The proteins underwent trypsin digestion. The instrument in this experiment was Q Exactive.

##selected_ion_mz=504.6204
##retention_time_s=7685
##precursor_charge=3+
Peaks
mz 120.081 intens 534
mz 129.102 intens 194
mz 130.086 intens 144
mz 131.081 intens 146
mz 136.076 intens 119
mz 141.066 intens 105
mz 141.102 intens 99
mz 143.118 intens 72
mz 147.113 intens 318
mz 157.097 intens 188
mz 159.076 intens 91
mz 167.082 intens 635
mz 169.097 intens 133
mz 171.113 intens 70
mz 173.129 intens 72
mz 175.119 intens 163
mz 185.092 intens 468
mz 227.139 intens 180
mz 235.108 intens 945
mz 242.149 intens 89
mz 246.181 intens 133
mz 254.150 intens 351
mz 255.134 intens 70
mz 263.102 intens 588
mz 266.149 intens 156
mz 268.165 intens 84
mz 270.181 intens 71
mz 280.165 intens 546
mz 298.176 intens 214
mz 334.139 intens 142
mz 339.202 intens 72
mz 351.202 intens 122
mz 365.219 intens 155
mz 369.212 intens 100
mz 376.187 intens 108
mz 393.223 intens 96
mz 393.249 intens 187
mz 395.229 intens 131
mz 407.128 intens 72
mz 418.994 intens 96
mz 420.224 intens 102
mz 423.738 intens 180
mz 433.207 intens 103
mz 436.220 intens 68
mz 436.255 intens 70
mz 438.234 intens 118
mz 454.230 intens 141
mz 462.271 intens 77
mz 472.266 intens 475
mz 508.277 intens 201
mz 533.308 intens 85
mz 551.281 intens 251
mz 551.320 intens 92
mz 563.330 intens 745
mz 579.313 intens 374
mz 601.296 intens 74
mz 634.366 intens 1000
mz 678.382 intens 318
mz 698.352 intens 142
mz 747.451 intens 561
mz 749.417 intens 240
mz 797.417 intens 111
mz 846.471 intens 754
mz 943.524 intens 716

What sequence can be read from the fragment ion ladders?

In neutral form, the 3+ precursor at m/z 504.6204 has a mass of 1510.839 Da.

y series read C-terminus first; origin at water plus a proton (19.018):
y1 147.113: +128.095 = K
y2 246.181: +99.068 = V
y3 393.249: +147.068 = F
y4 508.277: +115.028 = D
y5 579.313: +71.036 = A
y6 678.382: +99.069 = V
y7 749.417: +71.035 = A
y8 846.471: +97.054 = P
y9 943.524: +97.053 = P
Delta (MH+ - last y): 568.32 = an open gap

The b series is read from the N-terminus and starts from a proton (1.007):
b2 159.076: +158.069 = a gap that may be A + S, or G + T (this step gives no order)
b4 369.212: +210.136 = a gap that may be L/I + P (this step gives no order)

Across the two ladders, b 369.212 to the complement of y 943.524: 200.12 = a gap that may be L/I + S, or T + V (this step gives no order)

The steps fix <gap 158.069><gap 210.136><gap 200.12>PPAVADFVK, where a mass stands for residues that they leave open.

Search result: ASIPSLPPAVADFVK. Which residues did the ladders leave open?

AS weighs 158.069, for the gap of 158.069.
IP weighs 210.137, for the gap of 210.136.
SL weighs 200.116, for the gap of 200.12.
Total: 1510.840 Da calculated, 1510.839 Da from the precursor.

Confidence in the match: firm, 99%
Assigned peaks:
- imm(F), 120.081
- y1-H2O, 129.102
- y1-NH3, 130.086
- a2, 131.081
- b2-H2O, 141.066
- PA-CO internal, 141.102
- AV-CO internal, 143.118
- y1, 147.113
- PS-CO internal, 157.097
- b2, 159.076
- PS-H2O internal, 167.082
- PA internal, 169.097
- AV internal, 171.113
- PS internal, 185.092
- DF-CO internal, 235.108
- AVA internal, 242.149
- y2, 246.181
- b3-H2O, 254.150
- DF internal, 263.102
- PPA internal, 266.149
- PAV internal, 268.165
- SIP-H2O internal, 280.165
- SIP internal, 298.176
- ADF internal, 334.139
- PAVA internal, 339.202
- b4-H2O, 351.202
- PPAV internal, 365.219
- b4, 369.212
- y3, 393.249
- PSLP internal, 395.229
- y8 2+, 423.738
- VADF internal, 433.207
- PPAVA internal, 436.255
- b5-H2O, 438.234
- PAVAD internal, 454.230
- y9 2+, 472.266
- y4, 508.277
- PPAVAD internal, 551.281
- b6-H2O, 551.320
- y5, 579.313
- PAVADF internal, 601.296
- y6, 678.382
- y7, 749.417
- y8, 846.471
- y9, 943.524